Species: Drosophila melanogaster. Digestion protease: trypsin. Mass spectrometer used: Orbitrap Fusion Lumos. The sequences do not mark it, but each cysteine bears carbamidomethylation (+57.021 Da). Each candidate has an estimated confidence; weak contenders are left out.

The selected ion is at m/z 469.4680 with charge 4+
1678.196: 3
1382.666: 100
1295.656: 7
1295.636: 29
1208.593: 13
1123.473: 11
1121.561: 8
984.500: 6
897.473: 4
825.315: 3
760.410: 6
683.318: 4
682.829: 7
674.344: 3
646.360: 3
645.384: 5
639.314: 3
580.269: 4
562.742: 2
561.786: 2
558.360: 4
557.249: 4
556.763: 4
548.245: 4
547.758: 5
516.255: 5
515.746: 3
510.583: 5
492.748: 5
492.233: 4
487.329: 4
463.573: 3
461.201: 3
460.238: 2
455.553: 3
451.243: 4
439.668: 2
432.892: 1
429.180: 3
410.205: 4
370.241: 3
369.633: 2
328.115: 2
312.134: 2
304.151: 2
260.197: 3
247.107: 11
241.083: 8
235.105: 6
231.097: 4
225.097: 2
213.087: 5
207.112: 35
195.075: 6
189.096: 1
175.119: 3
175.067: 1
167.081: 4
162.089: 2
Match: EESFSSSHSHDSAVQIK
Chance of being right: 0.99
PTMs: none | Theoretical neutral mass: 1873.8442 Da | Precursor mass error: -0.7 ppm | Explained intensity: 66% | Cleavages seen: 12 of 16 | Organism: Drosophila melanogaster
What each peak is: 207.112 [int(SF-CO)], 225.097 [int(SH)], 231.097 [a2], 235.105 [int(SF)], 241.083 [b2-H2O], 260.197 [y2], 328.115 [b3-H2O], 370.241 [y3-H2O], 487.329 [y4], 510.583 [y14^3+], 558.360 [y5], 639.314 [y12-H2O^2+], 645.384 [y6], 682.829 [y13-H2O^2+], 683.318 [y13-NH3^2+], 760.410 [y7], 897.473 [y8], 984.500 [y9], 1121.561 [y10], 1208.593 [y11], 1295.636 [y12], 1382.666 [y13]